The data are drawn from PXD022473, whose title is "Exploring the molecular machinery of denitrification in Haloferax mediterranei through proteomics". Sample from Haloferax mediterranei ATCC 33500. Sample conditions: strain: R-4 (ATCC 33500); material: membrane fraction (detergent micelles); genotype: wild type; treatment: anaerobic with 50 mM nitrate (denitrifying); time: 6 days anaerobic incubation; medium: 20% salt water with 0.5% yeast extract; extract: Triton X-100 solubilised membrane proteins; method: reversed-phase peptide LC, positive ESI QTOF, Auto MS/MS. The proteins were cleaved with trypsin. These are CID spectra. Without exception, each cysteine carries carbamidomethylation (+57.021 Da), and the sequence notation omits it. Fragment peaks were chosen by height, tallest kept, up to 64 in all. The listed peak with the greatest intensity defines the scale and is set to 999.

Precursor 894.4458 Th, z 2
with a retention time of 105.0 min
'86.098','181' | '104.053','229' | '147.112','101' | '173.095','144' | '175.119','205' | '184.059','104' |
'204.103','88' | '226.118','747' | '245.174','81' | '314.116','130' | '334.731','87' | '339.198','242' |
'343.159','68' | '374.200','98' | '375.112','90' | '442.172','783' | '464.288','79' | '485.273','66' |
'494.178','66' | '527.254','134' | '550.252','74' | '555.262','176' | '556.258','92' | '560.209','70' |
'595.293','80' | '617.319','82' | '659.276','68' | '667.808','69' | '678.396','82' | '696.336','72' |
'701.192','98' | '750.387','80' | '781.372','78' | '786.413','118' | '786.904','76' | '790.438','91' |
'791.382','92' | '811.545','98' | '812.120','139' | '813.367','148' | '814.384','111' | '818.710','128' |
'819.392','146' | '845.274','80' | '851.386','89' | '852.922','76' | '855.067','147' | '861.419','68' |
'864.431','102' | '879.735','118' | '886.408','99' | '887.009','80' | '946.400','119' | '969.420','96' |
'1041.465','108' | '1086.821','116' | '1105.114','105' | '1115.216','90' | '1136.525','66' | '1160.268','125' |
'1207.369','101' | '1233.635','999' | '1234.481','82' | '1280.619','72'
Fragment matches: 147.112 y1 | 464.288 y4 | 781.372 y7 | 1233.635 y11 | 617.319 y11²⁺ | 786.413 y14²⁺ | 314.116 b3 | 442.172 b4 | 555.262 b5 | 375.112 int(DSDG) | 86.098 imm L/I | 104.053 imm M
Match: [Formyl]-GMPQIPIEIDSDGFIK
Match confidence: tentative, 40%
Neutral mass: 1786.877 Da